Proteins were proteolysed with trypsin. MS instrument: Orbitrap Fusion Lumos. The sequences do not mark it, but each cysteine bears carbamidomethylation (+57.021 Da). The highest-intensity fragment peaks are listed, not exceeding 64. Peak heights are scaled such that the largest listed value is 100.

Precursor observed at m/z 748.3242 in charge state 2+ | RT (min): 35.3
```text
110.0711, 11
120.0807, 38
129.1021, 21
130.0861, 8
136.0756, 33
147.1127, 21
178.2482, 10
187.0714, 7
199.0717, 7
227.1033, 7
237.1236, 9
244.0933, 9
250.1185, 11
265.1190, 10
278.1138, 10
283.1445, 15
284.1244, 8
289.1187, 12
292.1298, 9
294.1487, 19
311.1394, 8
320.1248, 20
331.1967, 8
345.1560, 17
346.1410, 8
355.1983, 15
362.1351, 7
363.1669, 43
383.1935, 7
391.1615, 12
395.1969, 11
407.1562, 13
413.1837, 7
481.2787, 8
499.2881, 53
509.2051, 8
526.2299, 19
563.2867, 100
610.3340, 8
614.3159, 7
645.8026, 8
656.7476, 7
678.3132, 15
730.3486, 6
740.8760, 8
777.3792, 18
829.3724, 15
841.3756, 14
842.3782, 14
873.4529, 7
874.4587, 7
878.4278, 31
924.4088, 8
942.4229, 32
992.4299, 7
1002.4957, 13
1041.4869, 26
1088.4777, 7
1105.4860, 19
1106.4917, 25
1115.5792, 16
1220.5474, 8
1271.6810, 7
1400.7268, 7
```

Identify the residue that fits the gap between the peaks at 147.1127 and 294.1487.
The separation is 147.0360, consistent with methionine (M) with oxidation at residue mass 147.0354.

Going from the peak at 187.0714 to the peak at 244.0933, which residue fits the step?
The step is 57.0219; glycine (G) has residue mass 57.0215 and matches it.

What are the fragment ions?
563.2867 = y5 | 499.2881 = y5-CH4SO | 363.1669 = a4 | 120.0807 = Imm-F | 136.0756 = Imm-Y | 942.4229 = y8 | 878.4278 = y8-CH4SO | 1041.4869 = y9-CH4SO | 1106.4917 = y9 isotope | 129.1021 = y1-H2O | 147.1127 = y1 | 320.1248 = int N[Deamidated]GF | 294.1487 = y2 | 1105.4860 = y9 | 777.3792 = y7-CH4SO | 678.3132 = y6 | 842.3782 = y7 isotope | 841.3756 = y7 | 391.1615 = b4 | 395.1969 = y3 | 244.0933 = b3 | 331.1967 = y3-CH4SO | 924.4088 = y8-H2O | 284.1244 = int DPA | 130.0861 = y1-NH3 | 614.3159 = y6-CH4SO | 187.0714 = b2

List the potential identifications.
AN[Deamidated]GFYTYDPATM[Oxidation]K (0.98)